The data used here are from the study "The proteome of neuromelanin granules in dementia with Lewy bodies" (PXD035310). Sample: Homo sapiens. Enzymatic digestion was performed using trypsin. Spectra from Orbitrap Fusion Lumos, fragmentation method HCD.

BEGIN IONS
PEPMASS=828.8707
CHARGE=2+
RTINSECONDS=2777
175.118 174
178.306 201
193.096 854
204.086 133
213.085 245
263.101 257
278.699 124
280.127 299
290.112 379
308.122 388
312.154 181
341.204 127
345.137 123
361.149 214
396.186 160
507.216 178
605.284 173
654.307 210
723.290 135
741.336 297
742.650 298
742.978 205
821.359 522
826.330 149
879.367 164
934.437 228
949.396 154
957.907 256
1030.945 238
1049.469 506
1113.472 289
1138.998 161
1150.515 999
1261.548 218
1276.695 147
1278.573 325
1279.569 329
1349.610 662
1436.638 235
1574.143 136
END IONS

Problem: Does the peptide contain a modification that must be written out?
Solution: Yes, this peptide carries carbamidomethylation on the N-terminus.

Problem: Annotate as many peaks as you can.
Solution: 175.118 [y1 +R] | 605.284 [y5] | 821.359 [y7 +TD] | 934.437 [y8 +I] | 1049.469 [y9 +D] | 1150.515 [y10 +T] | 1278.573 [y11 +Q] | 1349.610 [y12 +A] | 1436.638 [y13 +S] | 308.122 [b2 +(+57.02)-YS] | 507.216 [b4 +AQ] | 723.290 [b6 +TD] | 1261.548 [y11-NH3] | 290.112 [b2-H2O] | 361.149 [b3-H2O] | 193.096 [a1] | 280.127 [a2] | 345.137 [internal-QTD] | 1279.569 [y11 M+1]

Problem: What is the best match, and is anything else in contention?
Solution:
#1 (+57.02)-YSAQTDITDDSLDR (prob. 0.85)

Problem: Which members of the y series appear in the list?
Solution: y1, y5, y7, y8, y9, y10, y11, y12 and y13.